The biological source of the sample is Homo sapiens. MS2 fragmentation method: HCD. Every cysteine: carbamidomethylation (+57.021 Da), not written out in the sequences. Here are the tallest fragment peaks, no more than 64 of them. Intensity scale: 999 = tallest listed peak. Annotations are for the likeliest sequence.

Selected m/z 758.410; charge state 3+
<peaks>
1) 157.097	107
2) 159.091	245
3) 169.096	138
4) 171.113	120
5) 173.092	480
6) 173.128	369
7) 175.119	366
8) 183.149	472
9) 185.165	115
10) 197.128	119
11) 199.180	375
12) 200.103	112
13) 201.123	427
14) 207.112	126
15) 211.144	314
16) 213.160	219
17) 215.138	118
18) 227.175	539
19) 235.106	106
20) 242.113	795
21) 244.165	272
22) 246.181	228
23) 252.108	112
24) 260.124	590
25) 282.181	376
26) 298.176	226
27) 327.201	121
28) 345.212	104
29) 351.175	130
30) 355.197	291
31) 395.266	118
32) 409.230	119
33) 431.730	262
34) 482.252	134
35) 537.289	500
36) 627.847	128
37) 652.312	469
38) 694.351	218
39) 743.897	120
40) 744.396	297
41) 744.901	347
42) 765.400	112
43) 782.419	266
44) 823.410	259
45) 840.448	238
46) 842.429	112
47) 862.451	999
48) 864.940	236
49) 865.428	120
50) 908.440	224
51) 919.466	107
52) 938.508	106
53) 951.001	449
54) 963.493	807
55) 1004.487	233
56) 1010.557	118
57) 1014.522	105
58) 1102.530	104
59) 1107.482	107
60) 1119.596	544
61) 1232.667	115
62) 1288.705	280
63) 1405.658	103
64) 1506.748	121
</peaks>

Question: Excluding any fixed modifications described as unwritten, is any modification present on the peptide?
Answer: No modifications to list.

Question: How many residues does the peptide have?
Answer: The peptide is 22 residues long.

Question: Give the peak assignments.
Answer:
mz,ion
175.119,y1 +R
409.230,y3 +PH
537.289,y5 +GA
652.312,y6 +D
765.400,y7 +I
862.451,y8 +P
431.730,y8²⁺
963.493,y9 +T
482.252,y9²⁺
1119.596,y11 +GV
1232.667,y12 +L
1506.748,y14 +CN
951.001,y18²⁺
173.092,b2 +TA
260.124,b3 +S
242.113,b3-H2O
355.197,b4-H2O
157.097,internal GV
169.096,internal PA
171.113,internal LG
173.128,internal SI-CO
183.149,internal IP-CO
199.180,internal LL-CO
201.123,internal SI
211.144,internal IP
227.175,internal LL
282.181,internal IPA
298.176,internal SIP
395.266,internal IPAL

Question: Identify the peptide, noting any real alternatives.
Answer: TASIPALLCNLGVTPIDGAPHR (confident)

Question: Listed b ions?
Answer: b2 and b3.

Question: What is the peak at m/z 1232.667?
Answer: m/z 1232.667 is due to y12, that is, the last 12 residues (LGVTPIDGAPHR), charge 1+.

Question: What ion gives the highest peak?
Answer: The peak at m/z 862.451 comes from y8, that is, the last 8 residues (PIDGAPHR), charge 1+.